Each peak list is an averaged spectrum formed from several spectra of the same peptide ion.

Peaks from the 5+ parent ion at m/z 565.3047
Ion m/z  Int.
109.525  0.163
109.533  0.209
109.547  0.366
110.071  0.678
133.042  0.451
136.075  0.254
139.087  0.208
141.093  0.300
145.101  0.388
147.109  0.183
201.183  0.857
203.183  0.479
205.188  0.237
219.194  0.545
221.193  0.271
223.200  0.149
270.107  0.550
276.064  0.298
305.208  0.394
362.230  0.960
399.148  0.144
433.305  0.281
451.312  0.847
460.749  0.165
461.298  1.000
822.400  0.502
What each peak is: 133.04 -> immonium C(cam), 270.11 -> int(PGD), 305.21 -> intact tag, 362.23 -> b1+, 399.15 -> int(PGDE), 433.31 -> a2+, 451.31 -> y1+, 460.75 -> y6++, 461.30 -> b2+, 822.40 -> b5+
Proposed peptide: (itraq8)-GVC(cam)SNFLC(cam)DLK(itraq8)PGDEAK(itraq8)
Certainty: good
Alternative assignments: none close
Mods: an iTRAQ 8-plex tag on the N-terminus, carbamidomethylation on C3, carbamidomethylation on C8, an iTRAQ 8-plex tag on K11 and an iTRAQ 8-plex tag on K17
Formula: C101[13C]21H200N31[15N]3O37S2
Matched intensity: 49%
Protein: Ferredoxin--NADP reductase, leaf isozyme 1, chloroplastic (LFNR1, Q9FKW6)
Protein positions: 176-192

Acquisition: Source organism: Arabidopsis thaliana. The method of fragmentation was HCD.